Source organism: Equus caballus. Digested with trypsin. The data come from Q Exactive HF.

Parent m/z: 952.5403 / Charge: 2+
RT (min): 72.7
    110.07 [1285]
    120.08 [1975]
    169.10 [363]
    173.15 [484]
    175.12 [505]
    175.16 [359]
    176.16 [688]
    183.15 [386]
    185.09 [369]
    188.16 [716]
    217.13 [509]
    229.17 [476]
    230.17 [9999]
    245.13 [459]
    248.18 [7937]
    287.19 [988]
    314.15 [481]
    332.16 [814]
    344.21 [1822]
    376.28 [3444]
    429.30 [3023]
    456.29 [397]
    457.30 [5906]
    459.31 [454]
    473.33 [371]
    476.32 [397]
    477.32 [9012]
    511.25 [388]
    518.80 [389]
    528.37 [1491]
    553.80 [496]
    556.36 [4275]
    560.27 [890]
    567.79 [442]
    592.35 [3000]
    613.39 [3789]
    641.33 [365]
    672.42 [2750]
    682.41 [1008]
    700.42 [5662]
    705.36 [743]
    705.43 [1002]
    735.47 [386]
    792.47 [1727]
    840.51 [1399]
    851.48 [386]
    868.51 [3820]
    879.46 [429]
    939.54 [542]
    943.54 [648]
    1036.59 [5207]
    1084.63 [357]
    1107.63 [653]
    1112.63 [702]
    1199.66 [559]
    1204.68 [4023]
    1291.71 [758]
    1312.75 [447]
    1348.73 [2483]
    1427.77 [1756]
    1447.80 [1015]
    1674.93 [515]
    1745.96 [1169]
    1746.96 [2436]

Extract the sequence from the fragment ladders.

Neutral mass 1903.066 Da (precursor m/z 952.5403, 2+).

Reading from the C-terminal end, the y series starts at water plus a proton (19.018):
y1 376.28: +357.26 = K(+229.16)
y2 477.32: +101.04 = T
y3 592.35: +115.03 = D
y4 705.43: +113.08 = L/I
y5 792.47: +87.04 = S
y6 939.54: +147.07 = F
y7 1036.59: +97.05 = P
y8 1107.63: +71.04 = A
y9 1204.68: +97.05 = P
y10 1291.71: +87.03 = S
y11 1348.73: +57.02 = G
y12 1447.80: +99.07 = V
What remains between the final y ion and the whole peptide (MH+)? 456.27 = a gap consistent with L/I + N, or Q + V, after taking off the terminal +229.16

b series from the N-terminal end, starting value H+ (1.007):
b1 287.19: +286.18 = G with the terminal +229.16
b2 344.21: +57.02 = G
b3 457.30: +113.09 = L/I
b4 556.36: +99.06 = V
b5 613.39: +57.03 = G
b6 700.42: +87.03 = S
b8 868.51: +168.09 = a gap consistent with A + P
b10 1112.63: +244.12 = a gap consistent with F + P, or L/I + M
b11 1199.66: +87.03 = S
b12 1312.75: +113.09 = L/I
b13 1427.77: +115.02 = D
How far from the last b ion to MH+ minus water? 458.29 = a gap consistent with K(+229.16) + T

The assignment is [TMT6plex]-GGLVGSPAPFSIDTK[TMT6plex], and calculation gives its mass as 1903.082 Da. The mass differences alone cannot distinguish L from I.

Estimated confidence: 99%
Matched peaks: 376.28 [y(1)], 477.32 [y(2)], 592.35 [y(3)], 705.43 [y(4)], 792.47 [y(5)], 939.54 [y(6)], 1036.59 [y(7)], 518.80 [y(7) 2+], 1107.63 [y(8)], 1204.68 [y(9)], 1291.71 [y(10)], 1348.73 [y(11)], 1447.80 [y(12)], 287.19 [b(1)], 344.21 [b(2)], 457.30 [b(3)], 556.36 [b(4)], 613.39 [b(5)], 700.42 [b(6)], 868.51 [b(8)], 1112.63 [b(10)], 1199.66 [b(11)], 1312.75 [b(12)], 1427.77 [b(13)], 459.31 [y(2)-H2O], 682.41 [b(6)-H2O], 429.30 [a(3)], 528.37 [a(4)], 672.42 [a(6)], 840.51 [a(8)], 1084.63 [a(10)], 943.54 [prec-H2O 2+], 169.10 [internal PA], 185.09 [internal SP], 217.13 [internal PF-CO], 245.13 [internal PF], 314.15 [internal PFS-H2O], 332.16 [internal PFS], 560.27 [internal PFSID], 120.08 [Imm-F], 230.17 [cleaved tag]